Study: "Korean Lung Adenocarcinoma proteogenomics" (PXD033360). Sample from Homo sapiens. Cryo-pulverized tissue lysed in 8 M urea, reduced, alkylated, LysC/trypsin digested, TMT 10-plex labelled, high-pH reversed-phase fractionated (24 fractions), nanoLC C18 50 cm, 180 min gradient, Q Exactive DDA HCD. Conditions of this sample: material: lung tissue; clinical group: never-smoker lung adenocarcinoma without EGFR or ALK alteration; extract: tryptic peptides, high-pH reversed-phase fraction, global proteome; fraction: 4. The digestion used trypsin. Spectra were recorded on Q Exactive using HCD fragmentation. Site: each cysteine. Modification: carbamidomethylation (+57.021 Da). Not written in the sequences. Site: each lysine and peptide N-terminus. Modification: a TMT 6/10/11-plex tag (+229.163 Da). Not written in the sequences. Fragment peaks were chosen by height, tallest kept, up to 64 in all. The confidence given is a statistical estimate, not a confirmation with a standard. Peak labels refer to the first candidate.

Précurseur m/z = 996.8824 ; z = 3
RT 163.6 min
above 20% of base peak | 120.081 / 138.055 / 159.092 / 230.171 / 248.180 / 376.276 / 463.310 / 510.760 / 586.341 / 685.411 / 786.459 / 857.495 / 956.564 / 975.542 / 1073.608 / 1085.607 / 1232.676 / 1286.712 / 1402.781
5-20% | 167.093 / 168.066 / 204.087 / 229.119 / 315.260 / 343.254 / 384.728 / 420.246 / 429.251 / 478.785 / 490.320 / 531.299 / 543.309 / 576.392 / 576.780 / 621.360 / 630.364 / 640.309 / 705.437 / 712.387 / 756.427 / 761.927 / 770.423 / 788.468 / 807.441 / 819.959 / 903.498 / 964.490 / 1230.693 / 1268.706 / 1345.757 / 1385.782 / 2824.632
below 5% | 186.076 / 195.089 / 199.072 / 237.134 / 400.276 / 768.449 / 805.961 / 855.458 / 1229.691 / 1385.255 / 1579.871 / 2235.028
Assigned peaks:
120.081: imm(F)
167.093: int(GH-CO)
195.089: int(GH)
229.119: int(VE)
230.171: tag ion
237.134: int(HV)
315.260: a_1
343.254: b_1
376.276: y_1
400.276: b_2
463.310: y_2
576.392: y_3
586.341: b_4
685.411: b_5
705.437: y_4
768.449: b_6-H2O
770.423: b_13 2+
786.459: b_6
788.468: y_5-CH4SO
819.959: b_14 2+
857.495: b_7
903.498: y_6-CH4SO
956.564: b_8
975.542: p-CH4SO 3+
1073.608: y_8-CH4SO
1085.607: b_9
1229.691: y_10-CH4SO
1230.693: y_10-CH4SO isotope
1232.676: b_10
1286.712: y_11-CH4SO
1345.757: b_11
1385.782: y_12-CH4SO
1402.781: b_12
1579.871: y_14-CH4SO
Candidate: LGADVTAVEFLGHVGGVGIDM(+15.99)EISK (prob. 90%)
Mods: oxidation on M21
Molecular formula: C127[13C]8H220N30[15N]2O41S
Precursor mass error: +7.0 ppm
Intensity explained: 66%
Bonds covered: 17 of 24
From protein: Dihydrolipoyl dehydrogenase, mitochondrial (DLD, P09622)
Measured neutral mass: 2987.625 Da
Order taken from the database: A3-D4, G15-M21